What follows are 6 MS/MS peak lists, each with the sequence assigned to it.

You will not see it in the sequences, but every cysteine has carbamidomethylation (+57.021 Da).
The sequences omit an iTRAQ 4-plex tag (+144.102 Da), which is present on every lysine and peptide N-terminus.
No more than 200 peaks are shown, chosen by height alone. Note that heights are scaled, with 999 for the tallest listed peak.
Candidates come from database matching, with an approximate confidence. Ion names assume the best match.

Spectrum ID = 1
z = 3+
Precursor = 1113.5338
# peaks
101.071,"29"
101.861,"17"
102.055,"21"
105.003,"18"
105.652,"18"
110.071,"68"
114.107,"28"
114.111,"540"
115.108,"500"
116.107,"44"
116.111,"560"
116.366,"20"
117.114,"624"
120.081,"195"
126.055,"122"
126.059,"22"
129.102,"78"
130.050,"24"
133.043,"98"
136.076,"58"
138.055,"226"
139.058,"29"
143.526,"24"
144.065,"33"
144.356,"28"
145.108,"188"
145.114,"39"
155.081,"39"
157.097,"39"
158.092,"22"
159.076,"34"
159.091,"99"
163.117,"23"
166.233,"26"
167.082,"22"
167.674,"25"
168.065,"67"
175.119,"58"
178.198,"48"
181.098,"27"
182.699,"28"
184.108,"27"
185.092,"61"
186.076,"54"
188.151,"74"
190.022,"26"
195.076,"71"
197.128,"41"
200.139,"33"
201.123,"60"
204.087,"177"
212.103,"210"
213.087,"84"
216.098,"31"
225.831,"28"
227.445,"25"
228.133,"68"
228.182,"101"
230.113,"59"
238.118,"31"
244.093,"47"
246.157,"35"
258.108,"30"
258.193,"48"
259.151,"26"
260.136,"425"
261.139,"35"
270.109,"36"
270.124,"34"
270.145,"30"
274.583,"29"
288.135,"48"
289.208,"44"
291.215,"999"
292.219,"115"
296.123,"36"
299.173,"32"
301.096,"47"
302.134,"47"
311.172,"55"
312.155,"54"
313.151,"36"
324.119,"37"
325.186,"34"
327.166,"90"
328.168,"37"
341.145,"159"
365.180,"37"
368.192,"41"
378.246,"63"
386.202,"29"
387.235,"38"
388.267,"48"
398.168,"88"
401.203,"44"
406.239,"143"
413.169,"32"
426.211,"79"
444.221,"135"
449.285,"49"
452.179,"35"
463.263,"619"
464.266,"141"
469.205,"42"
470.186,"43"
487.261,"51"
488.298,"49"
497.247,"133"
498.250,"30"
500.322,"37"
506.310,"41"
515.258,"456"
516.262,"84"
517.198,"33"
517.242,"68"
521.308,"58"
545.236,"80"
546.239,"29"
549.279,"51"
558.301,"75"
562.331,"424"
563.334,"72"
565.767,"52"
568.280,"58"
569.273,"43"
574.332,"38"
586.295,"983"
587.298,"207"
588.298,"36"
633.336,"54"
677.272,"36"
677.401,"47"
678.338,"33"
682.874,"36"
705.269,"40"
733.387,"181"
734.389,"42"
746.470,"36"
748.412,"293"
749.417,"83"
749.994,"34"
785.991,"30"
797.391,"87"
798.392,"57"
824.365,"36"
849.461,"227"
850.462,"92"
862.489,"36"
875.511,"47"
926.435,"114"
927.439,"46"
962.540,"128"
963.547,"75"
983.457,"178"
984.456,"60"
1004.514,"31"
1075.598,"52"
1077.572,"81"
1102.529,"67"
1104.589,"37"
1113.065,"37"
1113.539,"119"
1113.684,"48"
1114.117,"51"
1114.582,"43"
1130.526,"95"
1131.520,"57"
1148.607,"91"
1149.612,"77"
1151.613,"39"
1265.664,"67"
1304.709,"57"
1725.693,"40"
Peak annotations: 291.22 -> y1; 406.24 -> y2; 463.26 -> y3; 562.33 -> y4; 748.41 -> y5; 849.46 -> y6; 962.54 -> y7; 1077.57 -> y8; 1148.61 -> y9; 260.14 -> b1; 444.22 -> b3; 515.26 -> b4; 586.30 -> b5; 797.39 -> b7; 926.44 -> b8; 983.46 -> b9; 1130.53 -> b10; 426.21 -> b3-18; 497.25 -> b4-18; 568.28 -> b5-18; 487.26 -> a4; 558.30 -> a5; 1102.53 -> a10; 129.10 -> internal GV-28; 157.10 -> internal GV; 159.08 -> internal SA; 167.08 -> internal PS-18; 184.11 -> internal PN-28; 185.09 -> internal PS; 200.14 -> internal VQ-28; 212.10 -> internal PN; 216.10 -> internal SAG; 228.13 -> internal VQ; 230.11 -> internal QT; 244.09 -> internal NE; 258.11 -> internal EAG; 270.12 -> internal TW-18; 288.14 -> internal TW; 299.17 -> internal AGVA; 302.13 -> internal TEA; 327.17 -> internal PSAA; 341.15 -> internal PNE; 386.20 -> internal GVQT; 398.17 -> internal PNEG; 401.20 -> internal ADLT; 545.24 -> internal PNEGF; 705.27 -> internal PNEGFC; 101.07 -> Imm-Q; 102.06 -> Imm-E; 120.08 -> Imm-F; 133.04 -> Imm-C(cam); 159.09 -> Imm-W; 145.11 -> tag ion; 114.11 -> reporter; 114.11 -> reporter; 115.11 -> reporter; 116.11 -> reporter; 116.11 -> reporter; 117.11 -> reporter; 261.14 -> b1 iso1; 292.22 -> y1 iso1; 328.17 -> internal PSAA iso1; 464.27 -> y3 iso1; 498.25 -> b4-18 iso1; 516.26 -> b4 iso1; 546.24 -> internal PNEGF iso1; 563.33 -> y4 iso1; 587.30 -> b5 iso1; 588.30 -> b5 iso2; 749.42 -> y5 iso1; 798.39 -> b7 iso1; 850.46 -> y6 iso1; 927.44 -> b8 iso1; 963.55 -> y7 iso1; 984.46 -> b9 iso1; 1131.52 -> b10 iso1; 1149.61 -> y9 iso1
Plausible peptides: {"DPSAAPNEGFCSAGVQTEAGVADLTWVGDK isolated at M+1": "secure"}
Matched intensity: 72%

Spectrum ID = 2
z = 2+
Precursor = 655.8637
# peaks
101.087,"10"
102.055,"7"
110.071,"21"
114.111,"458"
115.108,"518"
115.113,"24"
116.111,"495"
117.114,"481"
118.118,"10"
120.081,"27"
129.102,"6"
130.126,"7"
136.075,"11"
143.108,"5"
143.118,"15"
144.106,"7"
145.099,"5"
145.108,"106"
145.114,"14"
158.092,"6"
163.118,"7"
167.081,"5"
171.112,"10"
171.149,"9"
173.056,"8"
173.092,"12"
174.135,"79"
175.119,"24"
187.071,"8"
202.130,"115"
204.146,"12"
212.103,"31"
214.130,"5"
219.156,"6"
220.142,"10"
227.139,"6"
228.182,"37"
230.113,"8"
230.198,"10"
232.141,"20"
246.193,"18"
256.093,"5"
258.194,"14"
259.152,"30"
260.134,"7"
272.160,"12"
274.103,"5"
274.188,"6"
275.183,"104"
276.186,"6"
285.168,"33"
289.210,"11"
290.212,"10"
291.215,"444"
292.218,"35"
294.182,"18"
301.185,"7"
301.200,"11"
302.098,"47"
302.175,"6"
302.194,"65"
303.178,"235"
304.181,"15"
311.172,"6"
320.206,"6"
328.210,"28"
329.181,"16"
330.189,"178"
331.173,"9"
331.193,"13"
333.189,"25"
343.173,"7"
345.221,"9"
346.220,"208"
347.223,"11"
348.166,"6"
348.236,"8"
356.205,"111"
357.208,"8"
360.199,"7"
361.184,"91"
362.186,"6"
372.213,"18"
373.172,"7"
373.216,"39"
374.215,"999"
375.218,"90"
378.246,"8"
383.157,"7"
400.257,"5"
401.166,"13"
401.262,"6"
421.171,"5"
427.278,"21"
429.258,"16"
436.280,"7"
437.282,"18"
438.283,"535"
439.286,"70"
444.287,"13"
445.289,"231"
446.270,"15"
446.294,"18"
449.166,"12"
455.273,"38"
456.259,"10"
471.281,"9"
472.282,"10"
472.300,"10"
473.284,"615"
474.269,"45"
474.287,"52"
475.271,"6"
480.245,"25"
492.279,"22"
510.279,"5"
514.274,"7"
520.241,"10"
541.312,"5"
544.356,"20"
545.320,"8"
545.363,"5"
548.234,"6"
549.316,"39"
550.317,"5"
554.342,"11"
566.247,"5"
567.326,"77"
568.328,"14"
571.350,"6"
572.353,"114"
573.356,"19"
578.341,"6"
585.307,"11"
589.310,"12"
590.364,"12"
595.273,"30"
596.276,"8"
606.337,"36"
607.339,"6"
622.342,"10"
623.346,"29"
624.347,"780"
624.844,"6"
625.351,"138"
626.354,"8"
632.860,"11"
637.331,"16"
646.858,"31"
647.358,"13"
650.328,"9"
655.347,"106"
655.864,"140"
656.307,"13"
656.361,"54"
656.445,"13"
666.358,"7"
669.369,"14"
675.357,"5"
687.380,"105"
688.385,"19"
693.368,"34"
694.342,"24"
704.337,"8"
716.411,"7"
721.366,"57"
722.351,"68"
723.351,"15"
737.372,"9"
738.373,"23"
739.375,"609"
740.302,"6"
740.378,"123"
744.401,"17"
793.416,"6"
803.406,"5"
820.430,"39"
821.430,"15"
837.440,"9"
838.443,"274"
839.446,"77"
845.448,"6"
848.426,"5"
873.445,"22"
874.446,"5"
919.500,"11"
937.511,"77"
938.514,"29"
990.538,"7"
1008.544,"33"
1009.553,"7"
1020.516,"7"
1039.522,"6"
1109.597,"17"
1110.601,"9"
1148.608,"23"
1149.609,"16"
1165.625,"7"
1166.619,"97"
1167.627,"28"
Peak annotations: 291.22 -> y1; 438.28 -> y2; 567.33 -> y3; 624.35 -> y4; 739.38 -> y5; 838.44 -> y6; 937.51 -> y7; 1008.54 -> y8; 1109.60 -> y9; 202.13 -> b1; 303.18 -> b2; 374.22 -> b3; 473.28 -> b4; 572.35 -> b5; 687.38 -> b6; 744.40 -> b7; 873.45 -> b8; 1020.52 -> b9; 274.19 -> y1-17; 549.32 -> y3-18; 606.34 -> y4-18; 721.37 -> y5-18; 722.35 -> y5-17; 361.18 -> y5-18(2+); 820.43 -> y6-18; 919.50 -> y7-18; 990.54 -> y8-18; 285.17 -> b2-18; 356.21 -> b3-18; 455.27 -> b4-18; 554.34 -> b5-18; 669.37 -> b6-18; 174.14 -> a1; 275.18 -> a2; 346.22 -> a3; 445.29 -> a4; 544.36 -> a5; 716.41 -> a7; 845.45 -> a8; 646.86 -> p-18(2+); 655.86 -> p(2+); 143.12 -> internal AV-28; 145.10 -> internal TA-28; 171.11 -> internal AV; 173.06 -> internal N(deam)G; 173.09 -> internal TA; 187.07 -> internal GE; 272.16 -> internal TAV; 302.10 -> internal N(deam)GE; 401.17 -> internal VN(deam)GE; 449.17 -> internal N(deam)GEF; 102.06 -> Imm-E; 120.08 -> Imm-F; 145.11 -> tag ion; 114.11 -> reporter; 115.11 -> reporter; 115.11 -> reporter; 116.11 -> reporter; 117.11 -> reporter; 118.12 -> reporter iso1; 276.19 -> a2 iso1; 292.22 -> y1 iso1; 304.18 -> b2 iso1; 347.22 -> a3 iso1; 357.21 -> b3-18 iso1; 375.22 -> b3 iso1; 439.29 -> y2 iso1; 446.29 -> a4 iso1; 474.29 -> b4 iso1; 545.36 -> a5 iso1; 550.32 -> y3-18 iso1; 568.33 -> y3 iso1; 573.36 -> b5 iso1; 607.34 -> y4-18 iso1; 625.35 -> y4 iso1; 626.35 -> y4 iso2; 647.36 -> p-18(2+) iso1; 656.36 -> p(2+) iso1; 688.39 -> b6 iso1; 723.35 -> y5-17 iso1; 740.38 -> y5 iso1; 821.43 -> y6-18 iso1; 839.45 -> y6 iso1; 874.45 -> b8 iso1; 938.51 -> y7 iso1; 1009.55 -> y8 iso1; 1110.60 -> y9 iso1
Plausible peptides: {"GTAVVN(deam)GEFK": "secure"}
Precursor mass error: +0.5 ppm
Matched intensity: 84%

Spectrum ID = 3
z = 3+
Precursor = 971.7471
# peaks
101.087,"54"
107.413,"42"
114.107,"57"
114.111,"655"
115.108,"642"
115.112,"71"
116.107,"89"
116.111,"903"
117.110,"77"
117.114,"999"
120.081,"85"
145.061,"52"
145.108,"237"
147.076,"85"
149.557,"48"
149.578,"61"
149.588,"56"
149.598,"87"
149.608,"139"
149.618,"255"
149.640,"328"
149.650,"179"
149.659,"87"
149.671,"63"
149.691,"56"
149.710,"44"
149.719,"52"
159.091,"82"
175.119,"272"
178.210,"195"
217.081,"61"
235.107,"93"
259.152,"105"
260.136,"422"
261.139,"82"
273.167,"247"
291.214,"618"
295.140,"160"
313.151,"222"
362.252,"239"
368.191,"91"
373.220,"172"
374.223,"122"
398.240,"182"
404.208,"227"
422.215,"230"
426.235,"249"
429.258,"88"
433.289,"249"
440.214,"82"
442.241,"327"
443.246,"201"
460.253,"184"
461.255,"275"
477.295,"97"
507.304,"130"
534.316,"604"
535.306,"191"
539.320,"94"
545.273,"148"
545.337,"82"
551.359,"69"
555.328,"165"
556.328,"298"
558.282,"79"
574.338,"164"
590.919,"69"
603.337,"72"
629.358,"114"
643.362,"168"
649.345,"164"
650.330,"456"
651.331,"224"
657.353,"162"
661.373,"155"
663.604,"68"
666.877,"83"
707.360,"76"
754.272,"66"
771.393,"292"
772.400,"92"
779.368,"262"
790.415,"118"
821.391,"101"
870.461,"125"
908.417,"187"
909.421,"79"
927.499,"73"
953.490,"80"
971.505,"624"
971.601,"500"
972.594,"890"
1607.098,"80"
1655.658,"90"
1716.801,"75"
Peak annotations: 291.21 -> y1; 477.30 -> y2; 534.32 -> y3; 649.35 -> y4; 821.39 -> y6; 422.22 -> b2; 535.31 -> b3; 650.33 -> b4; 779.37 -> b5; 908.42 -> b6; 259.15 -> y3-17(2+); 1655.66 -> y14-17; 404.21 -> b2-18; 507.30 -> a3; 120.08 -> Imm-F; 159.09 -> Imm-W; 145.11 -> tag ion; 114.11 -> reporter; 114.11 -> reporter; 115.11 -> reporter; 115.11 -> reporter; 116.11 -> reporter; 116.11 -> reporter; 117.11 -> reporter; 117.11 -> reporter; 651.33 -> b4 iso1; 909.42 -> b6 iso1
Plausible peptides: {"YNLDEETSSGGSSDDFDQGDN(deam)GWK isolated at M+1": "probable"}
Matched intensity: 41%

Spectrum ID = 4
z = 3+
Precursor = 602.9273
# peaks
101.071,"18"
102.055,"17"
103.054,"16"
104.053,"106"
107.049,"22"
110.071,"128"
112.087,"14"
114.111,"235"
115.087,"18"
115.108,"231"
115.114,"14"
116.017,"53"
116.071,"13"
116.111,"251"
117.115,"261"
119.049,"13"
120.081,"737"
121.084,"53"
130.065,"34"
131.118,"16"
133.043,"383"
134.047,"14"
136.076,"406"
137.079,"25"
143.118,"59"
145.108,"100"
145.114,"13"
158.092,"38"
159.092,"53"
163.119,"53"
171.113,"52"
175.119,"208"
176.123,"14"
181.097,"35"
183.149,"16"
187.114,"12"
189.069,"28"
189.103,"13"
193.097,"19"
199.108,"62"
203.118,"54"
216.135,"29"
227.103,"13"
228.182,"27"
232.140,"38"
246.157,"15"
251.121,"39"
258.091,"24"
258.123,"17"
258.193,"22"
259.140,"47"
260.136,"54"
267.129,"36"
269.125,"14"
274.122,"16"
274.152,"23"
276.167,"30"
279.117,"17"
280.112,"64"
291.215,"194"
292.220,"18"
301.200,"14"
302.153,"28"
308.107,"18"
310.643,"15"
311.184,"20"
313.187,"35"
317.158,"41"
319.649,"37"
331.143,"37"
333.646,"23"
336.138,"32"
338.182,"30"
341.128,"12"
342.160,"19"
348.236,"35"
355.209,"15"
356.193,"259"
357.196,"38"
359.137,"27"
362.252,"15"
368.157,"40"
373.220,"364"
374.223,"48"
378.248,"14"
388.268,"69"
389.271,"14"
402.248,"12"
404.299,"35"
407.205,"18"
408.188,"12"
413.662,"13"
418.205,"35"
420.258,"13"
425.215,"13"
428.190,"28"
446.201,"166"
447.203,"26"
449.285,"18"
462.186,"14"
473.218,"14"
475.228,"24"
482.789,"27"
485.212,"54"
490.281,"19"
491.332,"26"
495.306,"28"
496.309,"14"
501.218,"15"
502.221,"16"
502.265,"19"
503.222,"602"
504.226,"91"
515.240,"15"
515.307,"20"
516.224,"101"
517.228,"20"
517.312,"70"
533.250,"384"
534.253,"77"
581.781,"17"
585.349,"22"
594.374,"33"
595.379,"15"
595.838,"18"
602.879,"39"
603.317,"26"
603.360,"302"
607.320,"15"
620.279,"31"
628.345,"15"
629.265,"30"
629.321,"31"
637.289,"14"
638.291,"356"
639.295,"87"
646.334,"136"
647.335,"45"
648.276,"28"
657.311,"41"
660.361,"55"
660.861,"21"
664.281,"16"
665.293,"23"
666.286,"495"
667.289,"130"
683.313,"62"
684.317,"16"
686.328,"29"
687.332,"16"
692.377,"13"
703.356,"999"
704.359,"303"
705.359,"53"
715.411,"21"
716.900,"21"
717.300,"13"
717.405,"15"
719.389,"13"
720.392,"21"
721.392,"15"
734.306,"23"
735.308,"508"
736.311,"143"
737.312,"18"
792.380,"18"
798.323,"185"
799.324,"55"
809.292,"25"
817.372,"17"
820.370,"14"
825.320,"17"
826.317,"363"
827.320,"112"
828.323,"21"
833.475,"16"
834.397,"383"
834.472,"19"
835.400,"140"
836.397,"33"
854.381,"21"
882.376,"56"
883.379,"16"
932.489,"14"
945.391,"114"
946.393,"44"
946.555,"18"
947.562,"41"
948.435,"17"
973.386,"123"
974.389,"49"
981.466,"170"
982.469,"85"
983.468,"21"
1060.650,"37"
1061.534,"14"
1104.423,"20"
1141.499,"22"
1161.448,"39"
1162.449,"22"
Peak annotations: 175.12 -> y1; 276.17 -> y2; 373.22 -> y3; 187.11 -> y3(2+); 533.25 -> y4; 267.13 -> y4(2+); 646.33 -> y5; 703.36 -> y6; 834.40 -> y7; 981.47 -> y8; 1141.50 -> y9; 260.14 -> b1; 317.16 -> b2; 446.20 -> b3; 503.22 -> b4; 666.29 -> b5; 826.32 -> b6; 973.39 -> b7; 1104.42 -> b8; 1161.45 -> b9; 158.09 -> y1-17; 259.14 -> y2-17; 355.21 -> y3-18; 356.19 -> y3-17; 515.24 -> y4-18; 516.22 -> y4-17; 258.12 -> y4-18(2+); 686.33 -> y6-17; 817.37 -> y7-17; 428.19 -> b3-18; 485.21 -> b4-18; 648.28 -> b5-18; 809.29 -> b6-17; 232.14 -> a1; 418.21 -> a3; 475.23 -> a4; 638.29 -> a5; 798.32 -> a6; 945.39 -> a7; 143.12 -> internal GL-28; 171.11 -> internal GL; 181.10 -> internal PT-18; 189.07 -> internal MG; 199.11 -> internal PT; 251.12 -> internal FM-28; 258.09 -> internal CP; 274.12 -> internal LC; 279.12 -> internal FM; 280.11 -> internal CF-28; 302.15 -> internal MGL; 308.11 -> internal CF; 331.14 -> internal GLC; 336.14 -> internal FMG; 341.13 -> internal CPT-18; 359.14 -> internal CPT; 462.19 -> internal MGLC; 102.06 -> Imm-E; 104.05 -> Imm-M; 112.09 -> Imm-R-17; 120.08 -> Imm-F; 133.04 -> Imm-C(cam); 136.08 -> Imm-Y; 145.11 -> tag ion; 114.11 -> reporter; 115.11 -> reporter; 115.11 -> reporter; 116.11 -> reporter; 117.12 -> reporter; 121.08 -> Imm-F iso1; 134.05 -> Imm-C(cam) iso1; 137.08 -> Imm-Y iso1; 176.12 -> y1 iso1; 357.20 -> y3-17 iso1; 374.22 -> y3 iso1; 447.20 -> b3 iso1; 504.23 -> b4 iso1; 517.23 -> y4-17 iso1; 534.25 -> y4 iso1; 639.30 -> a5 iso1; 647.34 -> y5 iso1; 667.29 -> b5 iso1; 687.33 -> y6-17 iso1; 704.36 -> y6 iso1; 705.36 -> y6 iso2; 799.32 -> a6 iso1; 827.32 -> b6 iso1; 828.32 -> b6 iso2; 835.40 -> y7 iso1; 836.40 -> y7 iso2; 946.39 -> a7 iso1; 974.39 -> b7 iso1; 982.47 -> y8 iso1; 983.47 -> y8 iso2; 1162.45 -> b9 iso1
Plausible peptides: {"N(deam)GEGYCFMGLCPTR": "secure"}
Precursor mass error: -3.1 ppm
Matched intensity: 75%

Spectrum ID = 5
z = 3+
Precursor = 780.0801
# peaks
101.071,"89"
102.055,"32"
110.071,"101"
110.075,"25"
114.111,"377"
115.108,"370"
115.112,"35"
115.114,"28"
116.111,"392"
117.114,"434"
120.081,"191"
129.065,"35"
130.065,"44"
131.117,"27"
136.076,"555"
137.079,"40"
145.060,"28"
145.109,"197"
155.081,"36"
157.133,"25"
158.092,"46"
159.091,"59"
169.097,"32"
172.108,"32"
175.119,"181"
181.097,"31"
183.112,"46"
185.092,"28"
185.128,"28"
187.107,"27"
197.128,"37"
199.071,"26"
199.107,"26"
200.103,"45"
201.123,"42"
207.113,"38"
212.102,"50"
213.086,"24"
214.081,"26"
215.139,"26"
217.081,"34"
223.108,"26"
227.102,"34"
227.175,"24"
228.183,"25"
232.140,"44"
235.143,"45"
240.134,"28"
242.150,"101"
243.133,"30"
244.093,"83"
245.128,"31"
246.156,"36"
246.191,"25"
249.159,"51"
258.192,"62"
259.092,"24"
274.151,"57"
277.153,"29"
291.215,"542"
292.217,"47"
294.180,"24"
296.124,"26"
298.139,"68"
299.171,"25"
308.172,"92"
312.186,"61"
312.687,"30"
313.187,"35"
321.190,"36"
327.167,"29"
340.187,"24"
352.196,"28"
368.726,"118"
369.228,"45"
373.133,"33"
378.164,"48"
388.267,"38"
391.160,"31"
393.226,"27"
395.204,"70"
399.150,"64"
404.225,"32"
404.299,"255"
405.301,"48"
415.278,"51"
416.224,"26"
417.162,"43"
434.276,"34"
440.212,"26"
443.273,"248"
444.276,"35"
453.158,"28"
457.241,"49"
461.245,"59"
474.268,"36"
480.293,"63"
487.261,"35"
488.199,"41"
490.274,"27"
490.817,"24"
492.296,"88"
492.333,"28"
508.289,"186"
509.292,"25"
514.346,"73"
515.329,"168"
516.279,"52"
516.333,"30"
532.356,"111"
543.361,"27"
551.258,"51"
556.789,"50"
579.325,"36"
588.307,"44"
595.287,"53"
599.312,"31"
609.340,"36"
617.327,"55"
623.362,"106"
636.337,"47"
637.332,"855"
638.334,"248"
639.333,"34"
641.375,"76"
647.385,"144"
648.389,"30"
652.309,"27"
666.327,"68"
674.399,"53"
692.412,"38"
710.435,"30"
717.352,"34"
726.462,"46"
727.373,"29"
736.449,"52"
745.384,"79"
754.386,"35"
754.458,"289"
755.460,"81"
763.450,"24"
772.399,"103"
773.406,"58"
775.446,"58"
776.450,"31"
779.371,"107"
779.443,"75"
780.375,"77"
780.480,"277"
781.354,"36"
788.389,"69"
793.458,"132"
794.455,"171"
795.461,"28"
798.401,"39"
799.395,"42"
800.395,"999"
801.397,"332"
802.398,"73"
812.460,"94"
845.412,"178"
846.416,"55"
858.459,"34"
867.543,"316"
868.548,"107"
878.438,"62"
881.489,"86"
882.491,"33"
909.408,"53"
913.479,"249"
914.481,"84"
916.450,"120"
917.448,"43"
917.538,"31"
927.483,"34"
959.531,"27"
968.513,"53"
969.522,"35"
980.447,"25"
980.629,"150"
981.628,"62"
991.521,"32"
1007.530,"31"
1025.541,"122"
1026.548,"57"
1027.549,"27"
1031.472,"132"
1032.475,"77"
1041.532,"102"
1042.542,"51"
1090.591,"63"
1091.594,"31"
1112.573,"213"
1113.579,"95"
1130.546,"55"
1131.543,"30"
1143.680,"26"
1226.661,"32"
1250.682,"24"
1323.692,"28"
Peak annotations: 291.22 -> y1; 404.30 -> y2; 532.36 -> y3; 647.39 -> y4; 794.46 -> y5; 881.49 -> y6; 968.51 -> y7; 1025.54 -> y8; 556.79 -> y9(2+); 308.17 -> b1; 395.20 -> b2; 508.29 -> b3; 637.33 -> b4; 800.40 -> b5; 913.48 -> b6; 1041.53 -> b7; 1112.57 -> b8; 514.35 -> y3-18; 515.33 -> y3-17; 1007.53 -> y8-18; 490.27 -> b3-18; 480.29 -> a3; 609.34 -> a4; 772.40 -> a5; 145.06 -> internal SG; 157.13 -> internal AL-28; 172.11 -> internal QA-28; 183.11 -> internal SL-18; 185.13 -> internal AL; 200.10 -> internal QA; 201.12 -> internal SL; 215.14 -> internal LE-28; 242.15 -> internal IQ; 243.13 -> internal LE; 244.09 -> internal DQ; 249.16 -> internal YI-28; 277.15 -> internal YI; 313.19 -> internal IQA; 391.16 -> internal FDQ; 101.07 -> Imm-Q; 102.06 -> Imm-E; 120.08 -> Imm-F; 136.08 -> Imm-Y; 145.11 -> tag ion; 114.11 -> reporter; 115.11 -> reporter; 115.11 -> reporter; 115.11 -> reporter; 116.11 -> reporter; 117.11 -> reporter; 137.08 -> Imm-Y iso1; 292.22 -> y1 iso1; 405.30 -> y2 iso1; 509.29 -> b3 iso1; 516.33 -> y3-17 iso1; 638.33 -> b4 iso1; 639.33 -> b4 iso2; 648.39 -> y4 iso1; 773.41 -> a5 iso1; 795.46 -> y5 iso1; 801.40 -> b5 iso1; 802.40 -> b5 iso2; 882.49 -> y6 iso1; 914.48 -> b6 iso1; 969.52 -> y7 iso1; 1026.55 -> y8 iso1; 1027.55 -> y8 iso2; 1042.54 -> b7 iso1; 1113.58 -> b8 iso1
Plausible peptides: {"YSLEYIQALSGSSFDQIK isolated at M+1": "secure"}
Matched intensity: 56%

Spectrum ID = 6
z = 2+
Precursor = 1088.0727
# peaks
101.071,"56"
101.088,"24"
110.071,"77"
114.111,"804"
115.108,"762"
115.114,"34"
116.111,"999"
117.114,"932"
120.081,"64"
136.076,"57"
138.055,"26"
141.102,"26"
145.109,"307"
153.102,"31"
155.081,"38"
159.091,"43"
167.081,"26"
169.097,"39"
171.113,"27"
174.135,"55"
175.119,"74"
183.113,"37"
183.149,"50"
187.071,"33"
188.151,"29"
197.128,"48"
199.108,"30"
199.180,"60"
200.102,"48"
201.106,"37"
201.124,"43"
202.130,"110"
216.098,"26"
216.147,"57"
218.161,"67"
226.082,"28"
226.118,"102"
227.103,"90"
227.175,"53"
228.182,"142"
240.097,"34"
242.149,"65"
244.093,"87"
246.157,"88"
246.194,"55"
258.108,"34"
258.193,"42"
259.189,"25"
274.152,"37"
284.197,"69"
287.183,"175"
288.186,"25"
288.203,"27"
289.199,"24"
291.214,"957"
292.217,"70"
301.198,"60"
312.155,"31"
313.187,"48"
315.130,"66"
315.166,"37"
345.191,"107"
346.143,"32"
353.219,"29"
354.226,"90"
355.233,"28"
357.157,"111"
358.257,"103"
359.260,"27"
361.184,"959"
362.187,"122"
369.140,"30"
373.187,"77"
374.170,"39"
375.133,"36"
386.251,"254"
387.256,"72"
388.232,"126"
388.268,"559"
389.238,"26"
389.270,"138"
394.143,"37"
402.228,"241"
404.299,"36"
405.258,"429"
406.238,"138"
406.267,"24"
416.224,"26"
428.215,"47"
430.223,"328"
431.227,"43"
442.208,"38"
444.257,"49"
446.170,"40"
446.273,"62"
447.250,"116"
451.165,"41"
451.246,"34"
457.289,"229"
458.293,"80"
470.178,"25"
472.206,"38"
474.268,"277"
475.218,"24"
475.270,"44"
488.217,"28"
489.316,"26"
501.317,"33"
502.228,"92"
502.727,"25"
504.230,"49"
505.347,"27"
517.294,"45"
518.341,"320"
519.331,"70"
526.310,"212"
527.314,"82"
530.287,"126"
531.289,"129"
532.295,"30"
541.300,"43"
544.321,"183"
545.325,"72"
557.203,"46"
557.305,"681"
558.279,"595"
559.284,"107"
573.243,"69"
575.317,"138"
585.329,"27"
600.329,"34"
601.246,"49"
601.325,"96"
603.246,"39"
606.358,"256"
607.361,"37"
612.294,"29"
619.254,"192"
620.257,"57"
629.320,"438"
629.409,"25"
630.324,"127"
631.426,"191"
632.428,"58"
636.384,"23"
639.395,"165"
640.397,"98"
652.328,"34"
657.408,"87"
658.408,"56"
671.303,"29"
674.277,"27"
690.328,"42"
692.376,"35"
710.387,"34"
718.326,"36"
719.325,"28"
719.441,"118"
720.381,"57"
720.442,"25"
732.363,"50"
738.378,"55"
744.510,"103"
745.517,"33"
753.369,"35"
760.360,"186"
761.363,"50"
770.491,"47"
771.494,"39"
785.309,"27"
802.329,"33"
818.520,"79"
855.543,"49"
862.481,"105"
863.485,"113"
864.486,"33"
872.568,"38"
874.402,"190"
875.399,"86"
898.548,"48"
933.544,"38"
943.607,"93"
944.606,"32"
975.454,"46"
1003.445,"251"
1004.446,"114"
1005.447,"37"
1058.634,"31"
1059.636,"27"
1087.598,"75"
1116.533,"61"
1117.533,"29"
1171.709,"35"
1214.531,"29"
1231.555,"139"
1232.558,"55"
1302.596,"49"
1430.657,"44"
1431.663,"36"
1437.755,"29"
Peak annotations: 291.21 -> y1; 405.26 -> y2; 518.34 -> y3; 631.43 -> y4; 744.51 -> y5; 872.57 -> y6; 943.61 -> y7; 1058.63 -> y8; 1171.71 -> y9; 202.13 -> b1; 430.22 -> b3; 558.28 -> b4; 629.32 -> b5; 760.36 -> b6; 874.40 -> b7; 1003.45 -> b8; 1116.53 -> b9; 1231.56 -> b10; 1302.60 -> b11; 1430.66 -> b12; 388.23 -> y2-17; 501.32 -> y3-17; 855.54 -> y6-17; 612.29 -> b5-17; 1214.53 -> b10-17; 174.14 -> a1; 402.23 -> a3; 530.29 -> a4; 601.33 -> a5; 732.36 -> a6; 975.45 -> a8; 313.19 -> internal AQL; 315.13 -> internal DAQ; 355.23 -> internal QLL; 357.16 -> internal PMQ; 375.13 -> internal MNE; 428.22 -> internal IDAQ; 446.17 -> internal AMNE; 472.21 -> internal NEID; 488.22 -> internal MNEI; 101.07 -> Imm-Q; 145.11 -> tag ion; 114.11 -> reporter; 115.11 -> reporter; 115.11 -> reporter; 116.11 -> reporter; 117.11 -> reporter; 292.22 -> y1 iso1; 389.24 -> y2-17 iso1; 431.23 -> b3 iso1; 531.29 -> a4 iso1; 532.30 -> a4 iso2; 559.28 -> b4 iso1; 630.32 -> b5 iso1; 632.43 -> y4 iso1; 745.52 -> y5 iso1; 761.36 -> b6 iso1; 875.40 -> b7 iso1; 944.61 -> y7 iso1; 1004.45 -> b8 iso1; 1005.45 -> b8 iso2; 1059.64 -> y8 iso1; 1117.53 -> b9 iso1; 1232.56 -> b10 iso1; 1431.66 -> b12 iso1
Plausible peptides: {"GPMQAMNEIDAQLLLNK isolated at M+1": "probable"}
Matched intensity: 51%

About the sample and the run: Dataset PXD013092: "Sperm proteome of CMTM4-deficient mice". The biological material was derived from Mus musculus. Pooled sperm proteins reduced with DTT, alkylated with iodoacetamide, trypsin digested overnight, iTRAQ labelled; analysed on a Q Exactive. Sample details: material: sperm; itraq mix: Cmtm4 knockout and wild type. Proteins were cut into peptides with trypsin. Data acquired on Q Exactive.